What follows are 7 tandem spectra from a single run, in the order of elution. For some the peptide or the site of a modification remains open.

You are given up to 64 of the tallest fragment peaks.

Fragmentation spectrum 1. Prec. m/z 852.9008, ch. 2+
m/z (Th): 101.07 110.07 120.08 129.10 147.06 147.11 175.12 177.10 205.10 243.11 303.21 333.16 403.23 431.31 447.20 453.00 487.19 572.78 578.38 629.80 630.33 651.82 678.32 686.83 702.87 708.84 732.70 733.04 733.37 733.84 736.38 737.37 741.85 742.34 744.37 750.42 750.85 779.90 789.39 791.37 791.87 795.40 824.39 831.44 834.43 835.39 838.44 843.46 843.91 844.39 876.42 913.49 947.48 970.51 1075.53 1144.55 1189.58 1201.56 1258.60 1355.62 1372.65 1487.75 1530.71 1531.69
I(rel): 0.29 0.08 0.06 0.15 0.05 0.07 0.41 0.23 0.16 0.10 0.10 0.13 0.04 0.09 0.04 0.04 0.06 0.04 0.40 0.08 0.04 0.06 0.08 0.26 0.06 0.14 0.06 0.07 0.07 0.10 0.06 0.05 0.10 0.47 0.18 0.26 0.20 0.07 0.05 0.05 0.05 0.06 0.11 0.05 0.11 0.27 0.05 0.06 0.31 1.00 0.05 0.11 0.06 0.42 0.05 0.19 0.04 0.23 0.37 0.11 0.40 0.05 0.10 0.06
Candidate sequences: {"GFQNGGC[+71.0371]GYGDFKKR": "very likely"}
Mass error: +1.9 ppm
Cleavages seen: 13 of 14
From protein: Tryptophan--tRNA ligase (trpS, B2ULC6)
Species: Akkermansia muciniphila
Measured neutral mass: 1703.787 Da
What each peak is: 101.07 immonium Q, 120.08 immonium F, 175.12 y1, 177.10 a2, 205.10 b2, 243.11 internal QN, 303.21 y2, 333.16 b3, 431.31 y3, 447.20 b4, 487.19 b5-17, 572.78 y9^2, 578.38 y4, 629.80 y11^2, 678.32 y12-17^2, 686.83 y12^2, 741.85 y13-18^2, 742.34 y13-17^2, 750.42 y6, 750.85 y13^2, 824.39 y14^2, 844.39 p-17^2, 913.49 y7, 970.51 y8, 1144.55 y9, 1201.56 y10, 1258.60 y11, 1355.62 y12-17, 1372.65 y12

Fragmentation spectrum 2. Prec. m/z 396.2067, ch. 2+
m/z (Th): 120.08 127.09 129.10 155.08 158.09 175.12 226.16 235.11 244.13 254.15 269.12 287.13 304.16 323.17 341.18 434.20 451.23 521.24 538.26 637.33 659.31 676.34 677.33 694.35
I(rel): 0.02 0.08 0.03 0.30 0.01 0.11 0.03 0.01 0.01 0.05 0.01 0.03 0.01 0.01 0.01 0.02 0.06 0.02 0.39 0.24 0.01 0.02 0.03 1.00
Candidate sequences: {"PGVSFER": "near certain"}
Mass error: +1.9 ppm
Cleavages seen: 6 of 6
From protein: ATP-dependent zinc metalloprotease FtsH (ftsH, B2UMY1)
Species: Akkermansia muciniphila
Measured neutral mass: 790.399 Da
What each peak is: 120.08 immonium F, 127.09 a2, 155.08 b2, 158.09 y1-17, 175.12 y1, 226.16 a3, 235.11 internal SF, 244.13 internal GVS, 254.15 b3, 287.13 y2-17, 304.16 y2, 323.17 b4-18, 341.18 b4, 434.20 y3-17, 451.23 y3, 521.24 y4-17, 538.26 y4, 637.33 y5, 676.34 y6-18, 677.33 y6-17, 694.35 y6

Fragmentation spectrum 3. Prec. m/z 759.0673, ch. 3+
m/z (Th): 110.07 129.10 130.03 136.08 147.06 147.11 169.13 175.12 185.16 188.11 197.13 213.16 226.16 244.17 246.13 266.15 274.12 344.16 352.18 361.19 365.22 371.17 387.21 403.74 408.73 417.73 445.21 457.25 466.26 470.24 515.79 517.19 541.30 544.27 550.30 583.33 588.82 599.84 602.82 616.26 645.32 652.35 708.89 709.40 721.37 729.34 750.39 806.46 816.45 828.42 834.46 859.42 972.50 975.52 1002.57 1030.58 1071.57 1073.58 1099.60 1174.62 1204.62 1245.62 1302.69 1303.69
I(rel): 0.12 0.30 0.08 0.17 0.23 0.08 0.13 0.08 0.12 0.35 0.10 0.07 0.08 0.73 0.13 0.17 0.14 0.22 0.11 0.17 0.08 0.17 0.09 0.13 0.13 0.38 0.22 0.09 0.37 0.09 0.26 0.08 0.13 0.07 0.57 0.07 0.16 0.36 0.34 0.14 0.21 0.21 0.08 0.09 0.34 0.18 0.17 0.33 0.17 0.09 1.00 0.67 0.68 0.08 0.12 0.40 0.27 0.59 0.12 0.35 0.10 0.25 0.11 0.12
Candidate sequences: {"EAHRLNIPVC[+71.0371]VLVDTNADPK": "very likely"}
Mass error: +0.4 ppm
Cleavages seen: 12 of 19
From protein: Small ribosomal subunit protein uS2 (rpsB, B2UPX6)
Species: Akkermansia muciniphila
Measured neutral mass: 2274.180 Da
What each peak is: 110.07 immonium H, 129.10 y1-18, 147.11 y1, 169.13 internal PV-28, 185.16 internal VL-28, 197.13 internal PV, 213.16 internal VL, 226.16 y2-18, 244.17 y2, 246.13 internal VC[+71.0371]-28, 274.12 internal VC[+71.0371], 352.18 b6-18^2, 361.19 b6^2, 371.17 internal PVC[+71.0371], 387.21 internal C[+71.0371]VL, 408.73 b7-18^2, 417.73 b7^2, 457.25 b8-18^2, 466.26 b8^2, 470.24 internal PVC[+71.0371]V, 515.79 b9^2, 544.27 y5, 583.33 internal PVC[+71.0371]VL, 602.82 b10^2, 645.32 y6, 652.35 b11^2, 708.89 b12^2, 709.40 b12^2 M+1, 721.37 b6, 806.46 a7, 816.45 b7-18, 834.46 b7, 859.42 y8, 972.50 y9, 1030.58 b9, 1071.57 y10, 1073.58 y19^2, 1204.62 b10, 1245.62 y11, 1303.69 b11

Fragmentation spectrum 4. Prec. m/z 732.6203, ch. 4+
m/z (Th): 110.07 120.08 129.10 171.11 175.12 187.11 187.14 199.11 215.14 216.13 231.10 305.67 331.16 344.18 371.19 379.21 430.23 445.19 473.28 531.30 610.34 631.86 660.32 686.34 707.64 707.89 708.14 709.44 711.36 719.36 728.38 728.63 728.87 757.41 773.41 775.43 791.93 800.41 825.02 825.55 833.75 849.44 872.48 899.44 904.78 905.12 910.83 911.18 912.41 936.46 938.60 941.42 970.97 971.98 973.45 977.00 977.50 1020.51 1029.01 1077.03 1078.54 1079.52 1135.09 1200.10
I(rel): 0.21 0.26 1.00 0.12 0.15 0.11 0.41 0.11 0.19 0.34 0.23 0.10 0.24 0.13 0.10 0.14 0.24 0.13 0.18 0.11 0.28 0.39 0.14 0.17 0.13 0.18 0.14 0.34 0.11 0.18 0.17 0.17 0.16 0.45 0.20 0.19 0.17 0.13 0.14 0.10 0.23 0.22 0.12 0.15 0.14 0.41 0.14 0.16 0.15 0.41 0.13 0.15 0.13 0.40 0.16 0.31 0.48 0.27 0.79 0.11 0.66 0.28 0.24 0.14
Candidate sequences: {"TLDSGGDKLPCEQLRTPEPNPFLGWR with an M+1 precursor": "very likely"}
Cleavages seen: 8 of 25
From protein: Phosphoenolpyruvate-protein phosphotransferase (Amuc_1756, B2UML8)
Species: Akkermansia muciniphila
Measured neutral mass: 2926.452 Da (M+1 peak)
What each peak is: 120.08 immonium F, 175.12 y1, 187.14 a2, 215.14 b2, 531.30 y4, 775.43 y6, 791.93 y13^2, 904.78 y24^3, 905.12 y24^3 M+1, 970.97 b18^2, 971.98 y16^2, 1020.51 y17^2

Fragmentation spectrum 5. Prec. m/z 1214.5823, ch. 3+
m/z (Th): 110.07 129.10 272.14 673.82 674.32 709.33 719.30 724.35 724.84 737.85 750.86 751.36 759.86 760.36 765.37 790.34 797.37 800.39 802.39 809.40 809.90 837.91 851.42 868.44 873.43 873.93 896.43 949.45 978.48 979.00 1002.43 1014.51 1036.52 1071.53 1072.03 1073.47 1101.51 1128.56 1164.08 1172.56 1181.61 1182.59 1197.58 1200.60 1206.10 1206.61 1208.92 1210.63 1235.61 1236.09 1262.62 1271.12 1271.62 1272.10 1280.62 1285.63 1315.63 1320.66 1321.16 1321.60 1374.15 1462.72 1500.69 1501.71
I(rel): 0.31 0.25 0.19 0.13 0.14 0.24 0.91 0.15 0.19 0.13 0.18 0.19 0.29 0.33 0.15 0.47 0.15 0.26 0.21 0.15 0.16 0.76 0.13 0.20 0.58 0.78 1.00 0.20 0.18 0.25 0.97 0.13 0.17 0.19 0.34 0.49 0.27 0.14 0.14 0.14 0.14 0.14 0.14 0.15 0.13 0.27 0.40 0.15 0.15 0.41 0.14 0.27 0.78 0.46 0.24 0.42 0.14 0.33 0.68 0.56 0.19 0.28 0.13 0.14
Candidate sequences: {"RDGYGTFVPC[+71.0371]LHTVGAPLADGQVDVPWPCNEEK": "toss-up"}
Measured neutral mass: 3640.725 Da
What each peak is: 110.07 immonium H, 129.10 y1-18, 272.14 b2, 709.33 b12^2, 719.30 y6, 750.86 b13-18^2, 751.36 b13-17^2, 759.86 b13^2, 760.36 b13^2 M+1, 797.37 b7, 800.39 b14-18^2, 809.40 b14^2, 809.90 b14^2 M+1, 837.91 b15^2, 868.44 a8, 873.43 b16^2, 896.43 b8, 978.48 b18^2, 1002.43 y8, 1071.53 b20^2, 1072.03 b20^2 M+1, 1101.51 y9, 1164.08 b22^2, 1172.56 y22-18^2, 1208.92 p-17^3, 1262.62 b11-18, 1271.12 b24^2, 1271.62 b24^2 M+1, 1280.62 b11, 1320.66 b25^2, 1321.16 b25^2 M+1, 1500.69 y13, 1501.71 b13-17

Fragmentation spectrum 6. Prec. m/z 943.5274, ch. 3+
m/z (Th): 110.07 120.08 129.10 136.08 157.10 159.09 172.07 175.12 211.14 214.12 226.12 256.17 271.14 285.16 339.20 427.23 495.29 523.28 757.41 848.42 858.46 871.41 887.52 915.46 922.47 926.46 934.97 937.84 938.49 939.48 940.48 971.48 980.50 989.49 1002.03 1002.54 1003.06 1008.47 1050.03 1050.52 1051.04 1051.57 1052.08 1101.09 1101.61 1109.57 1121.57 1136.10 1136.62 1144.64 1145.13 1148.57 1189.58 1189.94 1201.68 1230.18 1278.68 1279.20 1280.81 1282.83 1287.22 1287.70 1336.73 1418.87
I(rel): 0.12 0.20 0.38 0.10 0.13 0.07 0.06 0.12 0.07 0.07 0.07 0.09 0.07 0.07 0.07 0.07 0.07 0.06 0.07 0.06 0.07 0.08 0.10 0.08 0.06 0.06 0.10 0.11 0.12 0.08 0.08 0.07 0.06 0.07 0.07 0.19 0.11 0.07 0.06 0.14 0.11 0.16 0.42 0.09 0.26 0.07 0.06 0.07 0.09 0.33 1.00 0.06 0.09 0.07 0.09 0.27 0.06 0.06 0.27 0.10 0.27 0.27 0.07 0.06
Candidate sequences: {"GVVNGISVVDDFAHHPTAIKQ[+0.9840]AILGLR": "likely", "GVVNGISVVDDFAHHPTAIKQAILGLR with an M+1 precursor": "long shot"}
The extra dalton could be deamidation or an isotope peak.
From protein: UDP-N-acetylmuramate (Amuc_0681, B2UPY3)
Species: Akkermansia muciniphila
Measured neutral mass: 2827.560 Da
What each peak is (first sequence): 110.07 immonium H, 120.08 immonium F, 129.10 a2, 157.10 b2, 172.07 internal NG, 175.12 y1, 214.12 internal VN, 256.17 b3, 271.14 internal VNG, 285.16 internal NGI, 427.23 b5, 523.28 b6-17, 887.52 y16^2, 937.84 p-17^3, 1002.54 y18^2, 1052.08 y19^2, 1101.61 y20^2, 1136.10 y21-18^2, 1136.62 y21-17^2, 1145.13 y21^2, 1201.68 y22^2, 1230.18 y23^2, 1278.68 y24-17^2, 1287.22 y24^2, 1336.73 y25^2, 1418.87 y13

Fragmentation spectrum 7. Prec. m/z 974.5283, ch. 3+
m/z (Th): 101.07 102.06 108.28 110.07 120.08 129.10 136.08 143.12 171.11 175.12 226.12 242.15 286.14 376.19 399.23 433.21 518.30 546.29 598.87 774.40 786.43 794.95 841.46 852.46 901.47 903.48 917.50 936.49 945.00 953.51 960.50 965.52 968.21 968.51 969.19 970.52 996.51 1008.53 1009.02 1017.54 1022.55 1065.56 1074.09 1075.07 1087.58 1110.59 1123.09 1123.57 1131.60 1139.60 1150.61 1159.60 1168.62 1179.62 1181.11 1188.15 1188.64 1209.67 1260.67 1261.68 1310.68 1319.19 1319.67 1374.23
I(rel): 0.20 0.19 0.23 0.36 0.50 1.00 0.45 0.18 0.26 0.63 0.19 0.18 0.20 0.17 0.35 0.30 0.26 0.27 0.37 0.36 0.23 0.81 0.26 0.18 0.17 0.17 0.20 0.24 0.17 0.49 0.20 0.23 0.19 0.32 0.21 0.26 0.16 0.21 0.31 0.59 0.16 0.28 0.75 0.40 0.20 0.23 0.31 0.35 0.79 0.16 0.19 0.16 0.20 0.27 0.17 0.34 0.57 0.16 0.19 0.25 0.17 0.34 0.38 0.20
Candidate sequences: {"LGIDFLDLQTTDNFMPPLRALFARR with an M+1 precursor": "near certain"}
Cleavages seen: 12 of 24
From protein: DUF58 domain-containing protein (Amuc_1780, B2UMP2)
Species: Akkermansia muciniphila
Measured neutral mass: 2920.563 Da (M+1 peak)
What each peak is: 101.07 immonium Q, 120.08 immonium F, 143.12 a2, 171.11 b2, 175.12 y1, 242.15 internal LQ, 286.14 internal GID, 376.19 internal IDF, 399.23 b4, 433.21 internal GIDF, 518.30 a5, 546.29 b5, 598.87 y10^2, 774.40 b7, 786.43 y13-17^2, 794.95 y13^2, 852.46 y14^2, 945.00 y16-17^2, 953.51 y16^2, 968.51 p-17^3, 1008.53 y17-18^2, 1009.02 y17-17^2, 1017.54 y17^2, 1065.56 y18-17^2, 1074.09 y18^2, 1123.09 y19-17^2, 1131.60 y19^2, 1179.62 y20-17^2, 1188.15 y20^2, 1188.64 y20^2 M+1, 1261.68 y21^2, 1310.68 y22-17^2, 1319.19 y22^2

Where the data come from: The sample was prepared from Akkermansia muciniphila ATCC BAA-835. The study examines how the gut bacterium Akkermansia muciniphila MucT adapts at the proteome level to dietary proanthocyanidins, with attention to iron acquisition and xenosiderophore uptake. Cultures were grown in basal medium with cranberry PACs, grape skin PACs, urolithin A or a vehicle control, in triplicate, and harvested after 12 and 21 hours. Recorded for this sample: strain: MucT (ATCC BAA-835); material: cells; medium: basal medium; treatment: vehicle control; time: 21 h. Digested with trypsin. Acquired on Orbitrap Exploris 480 with HCD.